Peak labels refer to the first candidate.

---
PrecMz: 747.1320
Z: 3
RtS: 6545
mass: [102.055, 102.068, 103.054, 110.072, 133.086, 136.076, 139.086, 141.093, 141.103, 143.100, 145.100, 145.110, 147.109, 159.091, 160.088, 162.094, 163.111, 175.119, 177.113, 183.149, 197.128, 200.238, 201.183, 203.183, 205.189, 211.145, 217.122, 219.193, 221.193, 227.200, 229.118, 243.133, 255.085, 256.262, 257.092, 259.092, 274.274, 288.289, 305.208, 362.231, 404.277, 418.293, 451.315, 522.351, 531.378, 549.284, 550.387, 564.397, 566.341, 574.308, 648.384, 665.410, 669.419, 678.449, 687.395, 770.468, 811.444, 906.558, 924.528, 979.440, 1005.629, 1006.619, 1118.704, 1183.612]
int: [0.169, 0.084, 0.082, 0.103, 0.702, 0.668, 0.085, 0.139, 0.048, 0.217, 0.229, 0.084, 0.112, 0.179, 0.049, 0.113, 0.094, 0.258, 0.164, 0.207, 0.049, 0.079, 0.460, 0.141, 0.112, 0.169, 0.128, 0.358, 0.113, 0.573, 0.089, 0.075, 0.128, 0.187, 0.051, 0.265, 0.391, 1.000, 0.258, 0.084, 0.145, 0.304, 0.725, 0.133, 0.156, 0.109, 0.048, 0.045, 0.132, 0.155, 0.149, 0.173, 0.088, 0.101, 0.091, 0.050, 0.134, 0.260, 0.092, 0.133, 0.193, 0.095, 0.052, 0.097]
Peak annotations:
  451.32 y1
  566.34 y2
  665.41 y3
  418.29 b1
  531.38 b2
  678.45 b3
  906.56 b5
  1005.63 b6
  1118.70 b7
  648.38 y3-NH3
Best match: (itraq8)-ILFLDVLFPLVVDK(itraq8) 99%
Modified residues: an iTRAQ 8-plex tag on the N-terminus and an iTRAQ 8-plex tag on K14 | Calculated monoisotopic mass: 2238.3853 Da | Error: -5.0 ppm | Matched intensity: 18% | Cleavages seen: 9 of 13 | Protein: UDP-glucose:glycoprotein glucosyltransferase 1 (UGGT1, Q9NYU2) | Position in protein: 1340-1353 | Order not shown by the fragments: L4-D5, F8-V11

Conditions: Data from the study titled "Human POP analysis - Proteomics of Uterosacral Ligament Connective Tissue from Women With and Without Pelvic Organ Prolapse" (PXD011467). The analysed material came from Homo sapiens. Recorded for this sample: material: uterosacral ligament connective tissue. The protease here was trypsin. The mass spectrometer used for acquisition was Q Exactive.